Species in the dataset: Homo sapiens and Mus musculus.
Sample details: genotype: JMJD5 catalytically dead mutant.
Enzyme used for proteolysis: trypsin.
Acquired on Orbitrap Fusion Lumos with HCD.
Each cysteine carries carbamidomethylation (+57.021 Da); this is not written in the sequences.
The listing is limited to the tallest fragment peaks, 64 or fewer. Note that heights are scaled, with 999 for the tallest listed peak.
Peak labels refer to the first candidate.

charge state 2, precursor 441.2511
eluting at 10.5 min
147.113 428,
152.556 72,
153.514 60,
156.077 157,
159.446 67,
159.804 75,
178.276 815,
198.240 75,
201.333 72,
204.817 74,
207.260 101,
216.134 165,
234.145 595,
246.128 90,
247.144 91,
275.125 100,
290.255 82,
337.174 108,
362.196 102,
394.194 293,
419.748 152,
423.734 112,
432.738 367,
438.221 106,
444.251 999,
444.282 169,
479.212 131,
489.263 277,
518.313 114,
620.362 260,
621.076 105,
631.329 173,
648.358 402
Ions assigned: {"147.113": "y1+", "216.134": "y2-H2O+", "234.145": "y2+", "337.174": "b2+", "432.738": "precursor-NH3++", "438.221": "b3+", "444.282": "y4+", "620.362": "a5+", "631.329": "b5-NH3+", "648.358": "b5+"}
Peptide matches: {"(carb)-RHTPLSK": "85%"}
Modified residues: carbamylation on the N-terminus | Precursor error: -0.3 ppm | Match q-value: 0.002 | Neutral mass: 880.488 Da